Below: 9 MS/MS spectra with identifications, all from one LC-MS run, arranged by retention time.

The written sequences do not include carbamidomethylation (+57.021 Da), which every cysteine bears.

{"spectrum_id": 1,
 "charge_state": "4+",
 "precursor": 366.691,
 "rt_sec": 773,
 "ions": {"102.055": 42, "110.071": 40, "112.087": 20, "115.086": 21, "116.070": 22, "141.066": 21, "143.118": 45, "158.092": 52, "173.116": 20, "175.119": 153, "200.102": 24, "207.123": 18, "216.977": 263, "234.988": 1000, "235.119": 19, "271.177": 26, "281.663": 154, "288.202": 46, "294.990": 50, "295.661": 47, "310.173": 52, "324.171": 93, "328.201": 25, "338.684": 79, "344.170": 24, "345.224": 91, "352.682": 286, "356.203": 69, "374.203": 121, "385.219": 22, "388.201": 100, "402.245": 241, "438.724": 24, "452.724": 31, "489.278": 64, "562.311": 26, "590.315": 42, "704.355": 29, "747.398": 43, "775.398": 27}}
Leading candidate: AQRPHGGAEASGGLR, near certain
Bond coverage: 12 of 14
Labelled peaks:
* 102.055 = Imm-E
* 110.071 = Imm-H
* 112.087 = Imm-R-NH3
* 158.092 = y1-NH3
* 173.116 = y3^2
* 175.119 = y1
* 200.102 = b2
* 207.123 = int. PH-CO
* 235.119 = int. PH
* 271.177 = y2-NH3
* 288.202 = y2
* 295.661 = b5^2
* 324.171 = b6^2
* 328.201 = y3-NH3
* 344.170 = b7-NH3^2
* 345.224 = y3
* 352.682 = b7^2
* 356.203 = b3
* 385.219 = y4-NH3
* 388.201 = b8^2
* 402.245 = y4
* 452.724 = b9^2
* 489.278 = y5
* 590.315 = b5
* 704.355 = b7
* 747.398 = a8
* 775.398 = b8

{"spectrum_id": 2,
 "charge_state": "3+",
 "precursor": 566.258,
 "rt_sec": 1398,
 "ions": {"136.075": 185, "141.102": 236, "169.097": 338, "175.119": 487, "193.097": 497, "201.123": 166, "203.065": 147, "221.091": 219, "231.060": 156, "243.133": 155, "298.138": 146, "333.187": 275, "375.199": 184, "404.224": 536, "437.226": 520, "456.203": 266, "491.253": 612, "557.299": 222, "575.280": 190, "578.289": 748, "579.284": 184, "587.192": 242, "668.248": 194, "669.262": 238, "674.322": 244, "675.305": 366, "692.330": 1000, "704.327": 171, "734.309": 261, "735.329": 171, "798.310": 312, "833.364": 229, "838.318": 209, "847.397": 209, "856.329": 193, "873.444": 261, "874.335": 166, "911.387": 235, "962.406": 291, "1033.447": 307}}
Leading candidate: DDDTASVTSLNSSATGR, very likely
Bond coverage: 7 of 16
Labelled peaks:
* 175.119 = y1
* 201.123 = int. VT
* 203.065 = a2
* 231.060 = b2
* 333.187 = y3
* 404.224 = y4
* 491.253 = y5
* 578.289 = y6
* 587.192 = b6-H2O
* 674.322 = y7-H2O
* 675.305 = y7-NH3
* 692.330 = y7
* 874.335 = b9-H2O

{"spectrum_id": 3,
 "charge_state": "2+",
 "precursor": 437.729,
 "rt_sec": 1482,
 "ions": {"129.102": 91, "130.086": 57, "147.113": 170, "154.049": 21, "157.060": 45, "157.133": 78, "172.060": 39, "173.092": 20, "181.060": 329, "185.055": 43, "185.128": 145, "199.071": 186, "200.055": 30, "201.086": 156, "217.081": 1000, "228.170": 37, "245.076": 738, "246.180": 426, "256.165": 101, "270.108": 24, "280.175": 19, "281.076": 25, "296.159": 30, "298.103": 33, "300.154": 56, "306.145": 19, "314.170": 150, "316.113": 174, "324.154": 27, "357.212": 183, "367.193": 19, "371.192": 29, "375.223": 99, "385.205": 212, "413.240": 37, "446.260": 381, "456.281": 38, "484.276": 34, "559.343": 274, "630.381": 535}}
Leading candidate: DEALAEVK, near certain
Bond coverage: 6 of 7
Labelled peaks:
* 129.102 = y1-H2O
* 130.086 = y1-NH3
* 147.113 = y1
* 157.133 = int. AL-CO
* 173.092 = int. EA-CO
* 185.128 = int. AL
* 201.086 = int. EA
* 217.081 = a2
* 228.170 = y2-H2O
* 245.076 = b2
* 246.180 = y2
* 256.165 = int. ALA
* 280.175 = y5^2
* 296.159 = int. EAL-H2O
* 298.103 = b3-H2O
* 300.154 = int. AEV
* 314.170 = int. EAL
* 316.113 = b3
* 357.212 = y3-H2O
* 375.223 = y3
* 385.205 = int. EALA
* 413.240 = int. LAEV
* 446.260 = y4
* 559.343 = y5
* 630.381 = y6

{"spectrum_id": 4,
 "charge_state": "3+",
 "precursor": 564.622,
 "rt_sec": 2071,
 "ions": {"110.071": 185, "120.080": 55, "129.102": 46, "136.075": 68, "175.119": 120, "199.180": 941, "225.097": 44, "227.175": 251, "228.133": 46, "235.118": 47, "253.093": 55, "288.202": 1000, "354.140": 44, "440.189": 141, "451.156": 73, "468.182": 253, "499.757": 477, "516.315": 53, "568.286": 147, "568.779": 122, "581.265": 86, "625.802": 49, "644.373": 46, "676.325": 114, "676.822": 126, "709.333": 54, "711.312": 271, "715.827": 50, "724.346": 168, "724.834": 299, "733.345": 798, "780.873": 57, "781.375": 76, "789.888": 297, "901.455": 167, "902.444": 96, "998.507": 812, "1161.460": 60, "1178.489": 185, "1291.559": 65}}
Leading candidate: LLNTDHPPCQLDIR, near certain
Bond coverage: 11 of 13
Labelled peaks:
* 110.071 = Imm-H
* 175.119 = y1
* 199.180 = a2
* 225.097 = int. DH-CO
* 227.175 = b2
* 228.133 = int. LN
* 235.118 = int. HP
* 253.093 = int. DH
* 288.202 = y2
* 354.140 = int. TDH
* 468.182 = int. NTDH
* 499.757 = y8^2
* 516.315 = y4
* 568.286 = y9^2
* 625.802 = y10^2
* 644.373 = y5
* 676.325 = y11^2
* 676.822 = y11^2+i
* 711.312 = int. PPCQLD
* 724.346 = y12-H2O^2
* 724.834 = y12-NH3^2
* 733.345 = y12^2
* 781.375 = y13-NH3^2
* 789.888 = y13^2
* 901.455 = y7
* 998.507 = y8

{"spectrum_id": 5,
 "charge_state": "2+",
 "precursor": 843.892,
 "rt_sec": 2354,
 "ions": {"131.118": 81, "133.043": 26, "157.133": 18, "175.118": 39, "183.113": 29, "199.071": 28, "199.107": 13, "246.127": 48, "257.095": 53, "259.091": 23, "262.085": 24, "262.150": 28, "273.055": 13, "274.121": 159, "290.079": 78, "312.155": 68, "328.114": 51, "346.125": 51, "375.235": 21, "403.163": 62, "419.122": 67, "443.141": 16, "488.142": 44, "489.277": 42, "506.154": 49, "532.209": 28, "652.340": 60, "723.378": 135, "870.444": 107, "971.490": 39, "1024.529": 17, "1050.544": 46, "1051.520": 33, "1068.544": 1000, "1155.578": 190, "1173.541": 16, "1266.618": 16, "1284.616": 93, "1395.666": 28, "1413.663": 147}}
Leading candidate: LCEESPTFAYNLSR, near certain
Bond coverage: 12 of 13
Labelled peaks:
* 133.043 = Imm-C(cam)
* 175.118 = y1
* 199.107 = int. PT
* 246.127 = a2
* 259.091 = int. EE
* 262.085 = int. CE-CO
* 262.150 = y2
* 274.121 = b2
* 290.079 = int. CE
* 328.114 = int. EES-H2O
* 346.125 = int. EES
* 375.235 = y3
* 403.163 = b3
* 419.122 = int. CEE
* 489.277 = y4
* 506.154 = int. CEES
* 532.209 = b4
* 652.340 = y5
* 723.378 = y6
* 870.444 = y7
* 971.490 = y8
* 1050.544 = y9-H2O
* 1051.520 = y9-NH3
* 1068.544 = y9
* 1155.578 = y10
* 1266.618 = y11-H2O
* 1284.616 = y11
* 1413.663 = y12

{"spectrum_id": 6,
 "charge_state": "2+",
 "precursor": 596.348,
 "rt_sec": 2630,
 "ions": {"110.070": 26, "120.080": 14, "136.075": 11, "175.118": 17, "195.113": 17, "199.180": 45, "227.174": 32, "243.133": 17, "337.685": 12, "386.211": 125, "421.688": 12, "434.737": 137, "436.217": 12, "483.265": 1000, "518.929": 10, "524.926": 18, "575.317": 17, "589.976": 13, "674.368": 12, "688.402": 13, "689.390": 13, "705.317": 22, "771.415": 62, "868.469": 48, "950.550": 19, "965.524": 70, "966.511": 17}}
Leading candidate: LLPPPPIMSAR, near certain
Bond coverage: 5 of 10
Labelled peaks:
* 175.118 = y1
* 195.113 = int. PP
* 199.180 = a2
* 227.174 = b2
* 337.685 = y6^2
* 386.211 = y7^2
* 434.737 = y8^2
* 483.265 = y9^2
* 674.368 = y6
* 771.415 = y7
* 868.469 = y8
* 965.524 = y9

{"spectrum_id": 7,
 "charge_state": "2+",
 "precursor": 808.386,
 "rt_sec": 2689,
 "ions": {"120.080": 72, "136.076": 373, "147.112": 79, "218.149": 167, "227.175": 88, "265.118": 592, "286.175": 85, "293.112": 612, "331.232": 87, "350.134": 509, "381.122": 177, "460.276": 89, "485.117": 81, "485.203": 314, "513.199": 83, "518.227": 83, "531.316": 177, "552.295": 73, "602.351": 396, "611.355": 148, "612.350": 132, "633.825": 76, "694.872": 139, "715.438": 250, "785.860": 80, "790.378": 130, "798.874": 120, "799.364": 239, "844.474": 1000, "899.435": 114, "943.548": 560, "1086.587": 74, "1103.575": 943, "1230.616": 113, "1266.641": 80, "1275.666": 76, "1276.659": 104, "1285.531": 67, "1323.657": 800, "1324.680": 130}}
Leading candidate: YEGYCVELAAEIAK, near certain
Bond coverage: 12 of 13
Labelled peaks:
* 136.076 = Imm-Y
* 147.112 = y1
* 218.149 = y2
* 265.118 = a2
* 293.112 = b2
* 331.232 = y3
* 350.134 = b3
* 381.122 = int. GYC
* 460.276 = y4
* 485.203 = a4
* 513.199 = b4
* 531.316 = y5
* 552.295 = y10^2
* 602.351 = y6
* 633.825 = y11^2
* 715.438 = y7
* 844.474 = y8
* 943.548 = y9
* 1103.575 = y10
* 1266.641 = y11
* 1285.531 = b11
* 1323.657 = y12

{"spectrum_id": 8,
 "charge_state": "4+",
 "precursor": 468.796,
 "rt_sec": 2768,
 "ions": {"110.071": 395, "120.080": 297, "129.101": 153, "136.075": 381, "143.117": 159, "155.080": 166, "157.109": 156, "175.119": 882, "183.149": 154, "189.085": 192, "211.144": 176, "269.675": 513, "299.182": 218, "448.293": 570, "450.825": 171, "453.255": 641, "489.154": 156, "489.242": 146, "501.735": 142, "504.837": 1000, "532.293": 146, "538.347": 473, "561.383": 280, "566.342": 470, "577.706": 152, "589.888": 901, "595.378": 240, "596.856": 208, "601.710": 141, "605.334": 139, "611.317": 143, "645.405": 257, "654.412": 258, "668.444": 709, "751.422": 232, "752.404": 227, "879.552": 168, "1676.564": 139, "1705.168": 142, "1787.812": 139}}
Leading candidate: AARPGLQGLLARPVLALR, near certain
Bond coverage: 9 of 17
Labelled peaks:
* 155.080 = int. PG
* 157.109 = y1-H2O
* 175.119 = y1
* 299.182 = b3
* 448.293 = y8^2
* 453.255 = b5
* 504.837 = y9^2
* 538.347 = a6
* 561.383 = y10^2
* 566.342 = b6
* 589.888 = y11^2
* 645.405 = y12-NH3^2
* 668.444 = y6
* 751.422 = b8

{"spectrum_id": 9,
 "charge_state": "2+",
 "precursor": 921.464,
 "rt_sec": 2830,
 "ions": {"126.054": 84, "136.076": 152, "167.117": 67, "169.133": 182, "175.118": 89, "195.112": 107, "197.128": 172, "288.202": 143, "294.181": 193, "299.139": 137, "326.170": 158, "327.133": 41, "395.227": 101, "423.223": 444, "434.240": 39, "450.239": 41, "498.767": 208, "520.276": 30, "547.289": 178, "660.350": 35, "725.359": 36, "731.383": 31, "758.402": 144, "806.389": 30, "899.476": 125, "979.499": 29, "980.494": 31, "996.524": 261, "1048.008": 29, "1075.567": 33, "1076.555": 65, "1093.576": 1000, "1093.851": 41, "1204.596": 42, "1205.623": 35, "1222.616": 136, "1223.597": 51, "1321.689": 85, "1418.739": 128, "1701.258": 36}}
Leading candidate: YYPPVEPPPAAWGEIR, near certain
Bond coverage: 11 of 15
Labelled peaks:
* 136.076 = Imm-Y
* 167.117 = int. PP-CO
* 169.133 = int. PV-CO
* 175.118 = y1
* 195.112 = int. PP
* 197.128 = int. PV
* 288.202 = y2
* 294.181 = int. PPV
* 299.139 = a2
* 326.170 = int. PVE
* 327.133 = b2
* 423.223 = int. PPVE
* 434.240 = int. PPPAA
* 450.239 = y8^2
* 498.767 = y9^2
* 520.276 = int. PPVEP
* 547.289 = y10^2
* 660.350 = y5
* 731.383 = y6
* 758.402 = y14^2
* 899.476 = y8
* 979.499 = y9-NH3
* 980.494 = y9-NH3+i
* 996.524 = y9
* 1075.567 = y10-H2O
* 1076.555 = y10-NH3
* 1093.576 = y10
* 1222.616 = y11
* 1321.689 = y12
* 1418.739 = y13

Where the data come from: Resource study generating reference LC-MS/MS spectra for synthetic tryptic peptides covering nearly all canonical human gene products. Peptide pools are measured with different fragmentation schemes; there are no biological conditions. Conditions of this sample: run type: standard. Fragmentation mode: HCD. The sample consists of synthetic peptides.